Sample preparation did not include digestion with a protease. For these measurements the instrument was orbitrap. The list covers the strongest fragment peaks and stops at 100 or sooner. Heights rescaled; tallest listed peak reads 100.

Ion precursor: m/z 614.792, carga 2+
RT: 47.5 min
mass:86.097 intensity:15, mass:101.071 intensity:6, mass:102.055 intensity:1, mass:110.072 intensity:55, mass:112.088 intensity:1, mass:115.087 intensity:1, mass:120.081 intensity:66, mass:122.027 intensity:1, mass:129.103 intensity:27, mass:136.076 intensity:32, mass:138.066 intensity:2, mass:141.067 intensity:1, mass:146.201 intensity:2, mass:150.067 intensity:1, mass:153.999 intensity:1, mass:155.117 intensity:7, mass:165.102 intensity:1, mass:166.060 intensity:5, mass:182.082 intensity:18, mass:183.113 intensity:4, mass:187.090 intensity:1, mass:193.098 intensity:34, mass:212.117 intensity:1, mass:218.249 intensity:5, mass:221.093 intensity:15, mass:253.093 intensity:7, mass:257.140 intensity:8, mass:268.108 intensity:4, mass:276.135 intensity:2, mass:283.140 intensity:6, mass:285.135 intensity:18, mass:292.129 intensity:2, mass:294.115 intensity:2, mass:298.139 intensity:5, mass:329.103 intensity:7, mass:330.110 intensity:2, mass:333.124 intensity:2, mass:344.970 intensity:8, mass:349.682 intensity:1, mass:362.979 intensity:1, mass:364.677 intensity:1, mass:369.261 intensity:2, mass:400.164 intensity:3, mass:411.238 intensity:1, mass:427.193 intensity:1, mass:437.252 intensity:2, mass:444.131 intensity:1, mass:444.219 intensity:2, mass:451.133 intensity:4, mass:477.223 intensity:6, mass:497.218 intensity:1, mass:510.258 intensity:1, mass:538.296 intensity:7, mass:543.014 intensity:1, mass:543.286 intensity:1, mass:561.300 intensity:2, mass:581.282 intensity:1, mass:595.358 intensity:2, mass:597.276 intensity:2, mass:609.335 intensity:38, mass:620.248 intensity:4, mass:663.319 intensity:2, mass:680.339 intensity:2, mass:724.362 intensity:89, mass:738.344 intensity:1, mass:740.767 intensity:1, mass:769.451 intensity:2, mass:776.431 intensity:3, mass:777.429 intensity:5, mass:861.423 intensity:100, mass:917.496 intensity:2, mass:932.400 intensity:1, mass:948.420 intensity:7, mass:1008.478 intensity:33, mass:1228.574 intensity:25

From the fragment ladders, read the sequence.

Converting the precursor at m/z 614.792 (2+) to neutral mass gives 1227.569 Da.

y series, read from the C-terminus, starting from water plus a proton (19.018):
y1 182.082: +163.064 = Y
y3 437.252: +255.170 = a gap that fits R + V (order open)
y4 538.296: +101.044 = T
y5 609.335: +71.039 = A
y6 724.362: +115.027 = D
y7 861.423: +137.061 = H
y8 1008.478: +147.055 = F
Beyond the last y ion, up to the whole peptide (MH+): 220.10 = a gap that fits G + Y (order open)

b series | from N-terminus | start H+ (1.007):
b2 221.093: +220.086 = a gap that fits G + Y (order open)
b? 620.248: +399.155 = unidentified residues
b? 948.420: +328.172 = unidentified residues
Subtract the last b ion from the whole peptide (MH+, less water): 262.15 = a gap that fits V + Y (order open)

From b 948.420, y 437.252 and the neutral mass: 156.09 = R
From b 948.420, y 182.082 and the neutral mass: 99.08 = V

Result: [gap 220.086]FHDATRVY, incomplete where a mass is shown.

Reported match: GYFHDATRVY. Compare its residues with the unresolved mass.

- GY: calculated 220.085, observed 220.086
Calculated mass 1227.567 Da; observed 1227.569 Da.

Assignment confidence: 0.99
Identified fragments: immonium H = 110.072 | immonium R-NH3 = 112.088 | immonium F = 120.081 | immonium Y = 136.076 | y1 = 182.082 | a2 = 193.098 | b2 = 221.093 | HD internal = 253.093 | FH-CO internal = 257.140 | FH internal = 285.135 | FHD internal = 400.164 | y3 = 437.252 | DATR internal = 444.219 | y4 = 538.296 | y5 = 609.335 | b5 = 620.248 | y6 = 724.362 | y7 = 861.423 | b8 = 948.420 | y8 = 1008.478 | precursor = 1228.574